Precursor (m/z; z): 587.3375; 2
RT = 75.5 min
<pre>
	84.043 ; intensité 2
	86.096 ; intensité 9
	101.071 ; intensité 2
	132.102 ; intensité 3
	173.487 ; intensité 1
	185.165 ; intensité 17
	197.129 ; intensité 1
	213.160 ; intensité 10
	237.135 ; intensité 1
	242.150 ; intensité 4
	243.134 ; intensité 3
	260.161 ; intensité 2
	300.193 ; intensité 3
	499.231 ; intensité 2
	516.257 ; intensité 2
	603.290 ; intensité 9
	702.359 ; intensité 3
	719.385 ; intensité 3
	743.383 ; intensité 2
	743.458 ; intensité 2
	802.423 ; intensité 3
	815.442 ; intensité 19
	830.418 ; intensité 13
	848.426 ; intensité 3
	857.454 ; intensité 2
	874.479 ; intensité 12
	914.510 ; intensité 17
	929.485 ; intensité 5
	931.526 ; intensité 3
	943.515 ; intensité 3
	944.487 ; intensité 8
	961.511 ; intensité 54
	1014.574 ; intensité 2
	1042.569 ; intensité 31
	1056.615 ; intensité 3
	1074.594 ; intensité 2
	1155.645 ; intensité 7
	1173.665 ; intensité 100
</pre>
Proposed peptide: VISPRFDVQL
Probability correct: 0.99
Lower-ranked matches: none close
Mods: none
Formula: C54H88N14O15
Intensity explained: 84%
Bond coverage: 6 of 9
From protein: Small ribosomal subunit protein uS8 (RPS15A, P62244)
Peaks accounted for:
  84.043 imm(Q-NH3)
  86.096 imm(L/I)
  101.071 imm(Q)
  132.102 y1
  185.165 a2
  213.160 b2
  242.150 y2-H2O
  243.134 y2-NH3
  260.161 y2
  300.193 b3
  516.257 internal-PRFD
  743.383 internal-PRFDVQ
  815.442 b7
  857.454 y7-NH3
  874.479 y7
  914.510 b8
  944.487 y8-NH3
  961.511 y8
  1014.574 a9
  1042.569 b9
  1074.594 y9
  1173.665 precursor

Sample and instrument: Source organism: Homo sapiens. Sample conditions: run type: fraction series; strain: SK-N-MC expressing HLA-A*02:01; material: cells; health: Ewing sarcoma; treatment: untreated; extract: HLA class I peptides (bb7.2 immunoprecipitation); fraction: 6. The workflow contained no protease digestion step. The instrument in this experiment was Orbitrap Fusion.